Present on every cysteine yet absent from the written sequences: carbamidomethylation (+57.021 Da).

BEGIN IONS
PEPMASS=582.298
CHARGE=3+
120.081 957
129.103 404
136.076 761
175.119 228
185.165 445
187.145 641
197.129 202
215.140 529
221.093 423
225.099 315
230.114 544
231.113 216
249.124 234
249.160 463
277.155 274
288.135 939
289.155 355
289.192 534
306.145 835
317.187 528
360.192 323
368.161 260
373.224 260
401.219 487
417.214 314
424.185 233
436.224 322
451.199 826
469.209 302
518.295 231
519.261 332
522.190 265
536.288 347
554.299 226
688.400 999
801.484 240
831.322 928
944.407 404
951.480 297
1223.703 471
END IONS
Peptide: SHCHPPDLLGLETLR
Probability correct: 0.99
Modifications: only the fixed ones | Molecular formula: C75H121N23O23S | Intensity explained: 23% | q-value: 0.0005 | Source protein: FLYWCH-type zinc finger-containing protein 1 (Flywch1, Q8CI03) | Protein positions: 457-471 | Measured neutral mass: 1743.872 Da
Fragment annotation: y1 175.119, b2 225.099, y4 518.295, b4 522.190, y6 688.400, y7 801.484, b7 831.322, b8 944.407, y11 1223.703

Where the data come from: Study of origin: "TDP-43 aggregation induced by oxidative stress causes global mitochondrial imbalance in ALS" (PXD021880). Organism(s): Mus musculus. Cleavage enzyme: trypsin. Instrument of acquisition: Q Exactive HF. The peak lists were processed by MaxQuant, which moves fragments of known charge to their 1+ m/z.